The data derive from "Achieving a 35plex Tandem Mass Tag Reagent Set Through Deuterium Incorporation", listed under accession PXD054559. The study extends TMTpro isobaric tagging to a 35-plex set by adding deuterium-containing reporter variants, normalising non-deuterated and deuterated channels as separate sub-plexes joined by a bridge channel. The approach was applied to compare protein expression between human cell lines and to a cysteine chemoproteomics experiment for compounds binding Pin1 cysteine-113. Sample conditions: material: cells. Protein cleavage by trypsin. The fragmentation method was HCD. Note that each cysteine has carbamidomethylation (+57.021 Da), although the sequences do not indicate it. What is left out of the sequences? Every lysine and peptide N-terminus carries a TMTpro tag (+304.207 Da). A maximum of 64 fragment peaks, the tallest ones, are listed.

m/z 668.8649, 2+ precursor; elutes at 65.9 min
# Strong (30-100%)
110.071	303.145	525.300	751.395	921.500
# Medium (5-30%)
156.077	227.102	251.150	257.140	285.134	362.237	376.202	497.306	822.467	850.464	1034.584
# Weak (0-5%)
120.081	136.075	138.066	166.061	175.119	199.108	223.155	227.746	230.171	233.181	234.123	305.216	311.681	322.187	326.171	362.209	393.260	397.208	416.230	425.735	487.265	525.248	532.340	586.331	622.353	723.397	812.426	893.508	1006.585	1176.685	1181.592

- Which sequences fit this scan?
  GYPEVALHF
Conf.: 0.99

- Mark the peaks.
  imm. H (110.07), imm. F (120.08), imm. Y (136.08), internal-PE-CO (199.11), internal-LH-CO (223.16), internal-PE (227.10), internal-LH (251.15), y2-H2O (285.13), y2 (303.15), whole tag (305.22), internal-ALH (322.19), internal-PEV (326.17), b1 (362.24), internal-PEVA (397.21), y3 (416.23), y4 (487.27), a2 (497.31), b2 (525.30), y5 (586.33), b3 (622.35), a4 (723.40), b4 (751.40), y7 (812.43), a5 (822.47), b5 (850.46), a6 (893.51), b6 (921.50), a7 (1006.59), b7 (1034.58)